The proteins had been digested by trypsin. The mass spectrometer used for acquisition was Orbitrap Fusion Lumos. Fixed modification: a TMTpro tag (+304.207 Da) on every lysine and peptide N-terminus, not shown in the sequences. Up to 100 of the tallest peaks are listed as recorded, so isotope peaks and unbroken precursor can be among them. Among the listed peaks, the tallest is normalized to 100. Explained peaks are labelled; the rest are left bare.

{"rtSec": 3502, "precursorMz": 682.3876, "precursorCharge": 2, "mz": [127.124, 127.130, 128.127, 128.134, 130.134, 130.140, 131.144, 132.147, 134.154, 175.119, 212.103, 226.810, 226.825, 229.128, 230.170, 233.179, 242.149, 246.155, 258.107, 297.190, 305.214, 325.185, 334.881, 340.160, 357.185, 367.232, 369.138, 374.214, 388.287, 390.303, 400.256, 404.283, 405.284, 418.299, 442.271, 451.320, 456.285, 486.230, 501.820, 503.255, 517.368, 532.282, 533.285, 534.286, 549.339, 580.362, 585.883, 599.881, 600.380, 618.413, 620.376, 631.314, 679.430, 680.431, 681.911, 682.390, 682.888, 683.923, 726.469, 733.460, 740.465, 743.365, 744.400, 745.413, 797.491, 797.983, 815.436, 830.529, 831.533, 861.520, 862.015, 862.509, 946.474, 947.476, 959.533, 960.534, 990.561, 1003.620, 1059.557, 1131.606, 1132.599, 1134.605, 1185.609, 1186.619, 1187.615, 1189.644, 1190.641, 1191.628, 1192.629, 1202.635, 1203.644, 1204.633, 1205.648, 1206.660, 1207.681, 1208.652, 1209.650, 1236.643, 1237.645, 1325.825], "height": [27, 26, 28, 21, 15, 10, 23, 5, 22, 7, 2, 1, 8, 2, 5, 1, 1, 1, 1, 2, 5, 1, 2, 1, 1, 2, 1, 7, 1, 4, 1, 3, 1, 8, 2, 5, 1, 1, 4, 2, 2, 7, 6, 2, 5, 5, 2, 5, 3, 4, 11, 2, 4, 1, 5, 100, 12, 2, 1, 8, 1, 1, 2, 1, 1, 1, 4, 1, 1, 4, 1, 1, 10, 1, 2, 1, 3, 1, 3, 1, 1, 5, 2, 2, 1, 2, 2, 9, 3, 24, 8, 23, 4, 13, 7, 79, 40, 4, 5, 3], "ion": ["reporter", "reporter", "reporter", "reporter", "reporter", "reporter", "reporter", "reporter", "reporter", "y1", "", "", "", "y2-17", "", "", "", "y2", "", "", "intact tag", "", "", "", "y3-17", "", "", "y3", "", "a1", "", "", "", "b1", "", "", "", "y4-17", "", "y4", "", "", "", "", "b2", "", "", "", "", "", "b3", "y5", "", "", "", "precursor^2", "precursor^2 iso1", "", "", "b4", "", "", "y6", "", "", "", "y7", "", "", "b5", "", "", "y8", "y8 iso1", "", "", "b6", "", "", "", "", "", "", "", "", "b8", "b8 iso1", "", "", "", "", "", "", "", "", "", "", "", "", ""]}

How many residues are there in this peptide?
The peptide has 9 residues.

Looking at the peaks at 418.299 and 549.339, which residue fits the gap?
Subtraction gives 131.040, which matches the residue mass of methionine (M) (131.040).

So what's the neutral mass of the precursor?
The neutral mass is 1362.761 Da, from (m/z − 1.00728) × 2.

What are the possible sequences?
LMAIQEQAR (99%)